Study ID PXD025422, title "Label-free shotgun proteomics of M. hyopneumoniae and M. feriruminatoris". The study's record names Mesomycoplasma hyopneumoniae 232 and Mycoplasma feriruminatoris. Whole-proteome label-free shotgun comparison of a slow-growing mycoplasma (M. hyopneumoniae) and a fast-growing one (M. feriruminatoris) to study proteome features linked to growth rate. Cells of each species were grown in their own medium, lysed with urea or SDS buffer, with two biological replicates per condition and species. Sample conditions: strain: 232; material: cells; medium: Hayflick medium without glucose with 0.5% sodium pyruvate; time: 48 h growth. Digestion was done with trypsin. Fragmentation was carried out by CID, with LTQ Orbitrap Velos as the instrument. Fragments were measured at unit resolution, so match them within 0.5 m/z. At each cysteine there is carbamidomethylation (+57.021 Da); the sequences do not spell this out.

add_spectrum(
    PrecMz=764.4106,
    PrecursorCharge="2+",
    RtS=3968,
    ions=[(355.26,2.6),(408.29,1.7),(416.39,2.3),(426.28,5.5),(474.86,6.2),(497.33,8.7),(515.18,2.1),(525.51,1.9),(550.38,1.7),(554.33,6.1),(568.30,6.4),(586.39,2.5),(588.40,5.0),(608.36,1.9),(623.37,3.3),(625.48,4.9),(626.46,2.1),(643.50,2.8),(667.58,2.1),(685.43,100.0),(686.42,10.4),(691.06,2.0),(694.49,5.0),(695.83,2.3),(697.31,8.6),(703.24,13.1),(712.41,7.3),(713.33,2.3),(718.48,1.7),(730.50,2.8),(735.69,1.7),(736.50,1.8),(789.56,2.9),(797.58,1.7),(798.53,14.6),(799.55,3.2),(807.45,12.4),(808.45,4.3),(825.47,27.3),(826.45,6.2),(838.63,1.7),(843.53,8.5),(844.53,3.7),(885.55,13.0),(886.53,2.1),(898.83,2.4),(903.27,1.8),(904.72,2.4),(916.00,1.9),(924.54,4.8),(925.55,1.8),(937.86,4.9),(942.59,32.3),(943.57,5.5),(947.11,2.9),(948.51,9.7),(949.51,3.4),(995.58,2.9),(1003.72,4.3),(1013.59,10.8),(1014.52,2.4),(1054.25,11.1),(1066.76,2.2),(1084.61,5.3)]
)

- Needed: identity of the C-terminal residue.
  It is arginine (R).

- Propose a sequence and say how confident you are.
  ASITAAAGSLPGDLQR
Posterior probability: 0.99

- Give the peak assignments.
  685.43 = y6, 942.59 = y9, 825.47 = b10-H2O, 798.53 = y7, 885.55 = y8, 1013.59 = y10, 686.42 = y6 isotope, 497.33 = b6-H2O, 843.53 = b10, 712.41 = b9-H2O, 568.30 = b7-H2O, 826.45 = b10-H2O isotope, 426.28 = b5-H2O, 943.57 = y9 isotope, 588.40 = y5, 625.48 = b8-H2O, 924.54 = y9-H2O, 844.53 = b10 isotope, 799.55 = y7 isotope, 995.58 = y10-H2O, 643.50 = b8, 730.50 = b9, 355.26 = b4-H2O, 586.39 = b7, 1014.52 = y10 isotope, 713.33 = b9-H2O isotope, 886.53 = y8 isotope, 626.46 = b8-H2O isotope